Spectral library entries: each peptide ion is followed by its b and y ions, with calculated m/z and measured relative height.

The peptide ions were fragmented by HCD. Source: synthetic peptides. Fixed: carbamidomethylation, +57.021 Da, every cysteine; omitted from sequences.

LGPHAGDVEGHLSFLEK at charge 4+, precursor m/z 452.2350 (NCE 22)
147.113;3 = y(1)
171.113;7 = b(2)
203.116;1 = b(4)++
238.634;1 = b(5)++
276.155;1 = y(2)
324.659;2 = b(7)++
357.505;2 = b(11)+++
368.716;1 = y(6)++
374.193;1 = b(8)++
386.877;1 = y(10)+++
389.239;1 = y(3)
395.200;1 = b(12)+++
405.224;1 = b(4)
424.211;1 = b(13)+++
425.219;1 = y(11)+++
437.245;1 = y(7)++
438.714;1 = b(9)++
465.756;5 = y(8)++
467.225;1 = b(10)++
467.905;1 = y(13)+++
513.591;13 = y(14)+++
530.277;7 = y(9)++
535.754;4 = b(11)++
545.942;44 = y(15)+++
553.942;1 = b(16)+++
564.950;100 = y(16)+++
579.811;5 = y(10)++
592.296;1 = b(12)++
623.340;4 = y(5)
635.812;1 = b(13)++
637.325;2 = y(11)++
648.310;2 = b(7)
665.836;6 = y(12)++
701.354;7 = y(13)++
709.347;2 = b(14)++
736.424;3 = y(6)
747.378;1 = b(8)
765.889;2 = b(15)++
769.884;2 = y(14)++
930.504;1 = y(8)
933.442;1 = b(10)
1059.547;1 = y(9)

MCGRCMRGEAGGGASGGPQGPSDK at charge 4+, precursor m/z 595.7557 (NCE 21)
147.113;5 = y(1)
223.616;2 = y(4)++
252.127;2 = y(5)++
262.140;4 = y(2)
349.172;2 = y(3)
364.682;66 = y(7)++
393.193;38 = y(8)++
421.704;29 = y(9)++
446.225;16 = y(4)
460.851;8 = b(13)+++
465.220;32 = y(10)++
484.530;12 = b(14)+++
500.738;2 = y(11)++
503.246;48 = y(5)
513.541;20 = b(15)+++
532.548;6 = b(16)+++
551.555;21 = b(17)+++
583.906;7 = b(18)+++
626.592;8 = b(19)+++
631.305;8 = y(6)
645.599;16 = b(20)+++
662.262;5 = b(12)++
690.773;46 = b(13)++
726.292;100 = b(14)++
728.357;53 = y(7)
769.808;43 = b(15)++
785.379;21 = y(8)
798.318;39 = b(16)++
826.829;96 = b(17)++
842.400;27 = y(9)
929.432;12 = y(10)
939.385;3 = b(19)++
967.895;3 = b(20)++

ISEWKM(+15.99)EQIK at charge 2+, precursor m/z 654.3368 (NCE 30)
147.113;28 = y(1)
201.123;18 = b(2)
260.197;11 = y(2)
330.166;12 = b(3)
388.255;3 = y(3)
489.758;41 = y(7)++
516.245;9 = b(4)
517.298;9 = y(4)
524.742;3 = b(8)++
554.279;23 = y(8)++
597.795;100 = y(9)++
644.340;2 = b(5)
664.333;27 = y(5)
791.376;3 = b(6)
792.428;29 = y(6)
920.418;3 = b(7)
978.508;29 = y(7)
1048.477;14 = b(8)
1107.550;16 = y(8)
1161.561;7 = b(9)
1194.582;9 = y(9)

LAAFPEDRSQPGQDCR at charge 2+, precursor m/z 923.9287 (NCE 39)
175.119;16 = y(1)
185.128;57 = b(2)
256.166;37 = b(3)
335.150;100 = y(2)
552.254;18 = y(9)++
609.768;7 = y(10)++
722.815;3 = y(12)++
732.309;23 = y(6)
796.350;4 = y(13)++
860.368;6 = y(7)
867.387;5 = y(15)++
947.400;9 = y(8)
1512.708;12 = b(14)

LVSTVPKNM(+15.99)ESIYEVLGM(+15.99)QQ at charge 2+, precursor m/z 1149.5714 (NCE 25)
147.076;4 = y(1)
213.160;13 = b(2)
275.135;77 = y(2)
300.192;6 = b(3)
401.239;20 = b(4)
422.170;44 = y(3)
479.192;100 = y(4)
500.308;20 = b(5)
592.276;100 = y(5)
691.344;44 = y(6)
804.403;23 = b(14)++
820.387;20 = y(7)
839.499;4 = b(8)
853.937;13 = b(15)++
899.921;58 = y(15)++
910.479;6 = b(16)++
938.990;8 = b(17)++
983.450;29 = y(8)
986.534;5 = b(9)
1043.495;6 = y(18)++
1115.577;12 = b(10)
1183.566;6 = y(10)
1202.609;6 = b(11)
1315.693;29 = b(12)
1478.756;18 = b(13)
1607.799;24 = b(14)
1706.867;37 = b(15)
1798.835;32 = y(15)
1819.951;40 = b(16)
1876.973;10 = b(17)

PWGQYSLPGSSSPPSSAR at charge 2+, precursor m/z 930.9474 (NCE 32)
175.119;12 = y(1)
284.139;15 = b(2)
341.161;9 = b(3)
469.219;15 = b(4)
614.326;12 = y(6)
632.283;8 = b(5)
719.315;3 = b(6)
788.390;6 = y(8)
832.399;3 = b(7)
932.443;3 = y(10)
1029.496;100 = y(11)
1142.580;10 = y(12)
1229.612;17 = y(13)
1392.675;7 = y(14)
1577.755;3 = y(16)

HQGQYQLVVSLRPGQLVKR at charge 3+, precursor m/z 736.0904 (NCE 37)
175.119;99 = y(1)
266.125;41 = b(2)
451.205;13 = b(4)
577.362;10 = y(10)++
626.896;12 = y(11)++
676.430;9 = y(12)++
732.972;14 = y(13)++
797.002;13 = y(14)++
797.499;46 = y(7)
878.533;20 = y(15)++
942.562;14 = y(16)++
971.073;100 = y(17)++
1035.103;36 = y(18)++

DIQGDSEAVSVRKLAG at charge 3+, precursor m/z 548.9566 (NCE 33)
147.076;9 = y(2)
229.118;49 = b(2)
260.160;5 = y(3)
357.177;10 = b(3)
365.732;10 = y(7)++
388.255;5 = y(4)
415.266;13 = y(8)++
450.785;42 = y(9)++
515.306;19 = y(10)++
544.357;15 = y(5)
558.822;39 = y(11)++
616.336;15 = y(12)++
643.425;11 = y(6)
644.846;100 = y(13)++
708.876;50 = y(14)++
730.457;62 = y(7)
829.525;26 = y(8)
900.562;24 = y(9)
1116.637;5 = y(11)
1231.664;2 = y(12)

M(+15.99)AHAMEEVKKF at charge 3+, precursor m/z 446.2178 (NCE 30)
166.086;86 = y(1)
219.080;23 = b(2)
261.176;69 = y(4)++
294.181;100 = y(2)
325.697;14 = y(5)++
356.139;29 = b(3)
422.276;70 = y(3)
427.176;46 = b(4)
455.739;16 = y(7)++
491.257;40 = y(8)++
521.345;45 = y(4)
558.216;37 = b(5)
559.787;87 = y(9)++
586.284;22 = b(10)++
650.387;42 = y(5)
687.259;44 = b(6)
779.430;30 = y(6)
816.302;36 = b(7)
910.470;12 = y(7)
915.370;18 = b(8)

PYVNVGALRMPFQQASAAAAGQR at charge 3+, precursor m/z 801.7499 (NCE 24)
175.119;1 = y(1)
261.123;10 = b(2)
360.192;6 = b(3)
360.199;6 = y(3)
431.236;1 = y(4)
474.235;5 = b(4)
485.777;1 = b(9)++
502.273;2 = y(5)
551.297;1 = b(10)++
573.303;7 = b(5)
573.310;7 = y(6)
644.347;2 = y(7)
651.831;1 = y(13)++
673.358;1 = b(12)++
701.362;1 = b(7)
717.351;1 = y(14)++
731.379;4 = y(8)
737.387;2 = b(13)++
795.402;3 = y(15)++
801.417;18 = b(14)++
802.417;100 = y(9)
836.935;2 = b(15)++
851.944;3 = y(16)++
880.451;1 = b(16)++
887.462;2 = y(17)++
915.970;23 = b(17)++
915.973;23 = y(18)++
930.475;2 = y(10)
951.488;1 = b(18)++
965.507;5 = y(19)++
970.547;1 = b(9)
1022.525;11 = b(20)++
1022.529;11 = y(20)++
1058.534;1 = y(11)
1072.063;7 = y(21)++
1153.595;2 = y(22)++

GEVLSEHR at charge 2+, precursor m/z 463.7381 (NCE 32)
175.119;64 = y(1)
187.071;59 = b(2)
286.140;47 = b(3)
312.178;20 = y(2)
528.253;80 = y(4)
641.337;100 = y(5)
740.405;46 = y(6)

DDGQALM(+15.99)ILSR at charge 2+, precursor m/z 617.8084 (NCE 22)
175.119;14 = y(1)
231.061;29 = b(2)
262.151;79 = y(2)
288.083;13 = b(3)
318.181;1 = y(5)++
374.723;2 = y(6)++
375.235;43 = y(3)
410.241;3 = y(7)++
416.141;49 = b(4)
474.271;14 = y(8)++
487.178;46 = b(5)
488.319;38 = y(4)
502.781;41 = y(9)++
560.295;3 = y(10)++
600.262;27 = b(6)
635.354;69 = y(5)
747.298;11 = b(7)
748.439;78 = y(6)
819.476;100 = y(7)
860.382;10 = b(8)
947.534;4 = y(8)
973.466;13 = b(9)
1004.556;7 = y(9)
1060.498;2 = b(10)